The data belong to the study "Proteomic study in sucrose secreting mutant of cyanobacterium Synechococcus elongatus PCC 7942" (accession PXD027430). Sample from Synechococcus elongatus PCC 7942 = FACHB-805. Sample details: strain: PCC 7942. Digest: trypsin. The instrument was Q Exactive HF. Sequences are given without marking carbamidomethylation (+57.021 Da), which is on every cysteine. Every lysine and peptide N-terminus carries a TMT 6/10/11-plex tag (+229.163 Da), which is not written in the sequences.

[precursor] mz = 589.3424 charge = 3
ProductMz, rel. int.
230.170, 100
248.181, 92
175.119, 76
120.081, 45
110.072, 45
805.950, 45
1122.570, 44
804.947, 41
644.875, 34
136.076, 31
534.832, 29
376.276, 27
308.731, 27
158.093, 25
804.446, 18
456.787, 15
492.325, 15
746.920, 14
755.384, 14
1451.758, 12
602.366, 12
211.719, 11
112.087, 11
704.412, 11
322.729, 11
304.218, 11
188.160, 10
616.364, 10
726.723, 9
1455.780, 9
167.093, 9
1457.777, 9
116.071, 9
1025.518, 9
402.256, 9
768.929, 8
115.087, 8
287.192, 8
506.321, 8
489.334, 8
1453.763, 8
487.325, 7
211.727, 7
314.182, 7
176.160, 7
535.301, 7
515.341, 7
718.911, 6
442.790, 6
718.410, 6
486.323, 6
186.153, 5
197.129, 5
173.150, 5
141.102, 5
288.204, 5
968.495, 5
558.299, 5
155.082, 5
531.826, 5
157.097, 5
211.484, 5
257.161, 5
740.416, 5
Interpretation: GKPGGGVGYGFGVR
Posterior probability: 99%
Chemical formula: C75[13C]8H130N20[15N]2O20 | Theoretical neutral mass: 1765.0041 Da | Mass error: +0.7 ppm | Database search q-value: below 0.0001 | Precursor neutral mass: 1765.005 Da | Residues whose order the peaks leave open: none
Peak annotations: R-NH3 immonium at 112.087 | F immonium at 120.081 | Y immonium at 136.076 | y1-NH3 at 158.093 | y1 at 175.119 | intact tag at 230.170 | y2-NH3 at 257.161 | b1 at 287.192 | y3-NH3 at 314.182 | b2²⁺ at 322.729 | b6²⁺ at 456.787 | b7²⁺ at 506.321 | b8²⁺ at 534.832 | y5 at 535.301 | b9²⁺ at 616.364 | b10²⁺ at 644.875 | b11²⁺ at 718.410 | b11²⁺ 13C at 718.911 | y13²⁺ at 740.416 | b12²⁺ at 746.920 | y7 at 755.384 | y10 at 968.495 | y11 at 1025.518 | y12 at 1122.570